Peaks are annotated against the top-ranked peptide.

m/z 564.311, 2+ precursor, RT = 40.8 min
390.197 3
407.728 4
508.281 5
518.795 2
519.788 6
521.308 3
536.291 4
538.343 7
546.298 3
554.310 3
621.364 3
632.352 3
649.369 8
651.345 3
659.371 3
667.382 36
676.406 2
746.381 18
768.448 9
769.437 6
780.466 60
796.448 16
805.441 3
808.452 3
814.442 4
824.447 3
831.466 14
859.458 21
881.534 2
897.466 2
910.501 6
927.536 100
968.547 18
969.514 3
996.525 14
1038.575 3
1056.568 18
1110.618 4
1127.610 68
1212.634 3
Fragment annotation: 390.197 -> internal EFL, 519.788 -> y8-H2O++, 521.308 -> y4-NH3, 536.291 -> internal ERLH, 538.343 -> y4, 546.298 -> internal FLER, 649.369 -> y5-H2O, 667.382 -> y5, 746.381 -> b6, 780.466 -> y6, 831.466 -> a7, 859.458 -> b7, 910.501 -> y7-NH3, 927.536 -> y7, 996.525 -> b8, 1038.575 -> y8-H2O, 1056.568 -> y8, 1127.610 -> precursor
Top hit: AEFLERLHL, probability 99%
PTMs: none | Formula: C52H82N14O14 | Backbone bonds with an ion: 8 of 8 | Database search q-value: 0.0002 | Protein: Paraneoplastic antigen Ma1 (PNMA1, Q8ND90) | Residues: 99-107 | Species: Homo sapiens | Observed mass: 1126.607 Da

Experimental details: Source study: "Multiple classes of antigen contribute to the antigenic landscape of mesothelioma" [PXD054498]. Species: Homo sapiens. Sample details: material: pleural effusion cells; clinical group: epithelioid malignant pleural mesothelioma; extract: HLA class I peptides (W6/32 immunoprecipitation). A protease was not used on the sample before the peptides were measured. Run on Bruker Daltonics timsTOF series.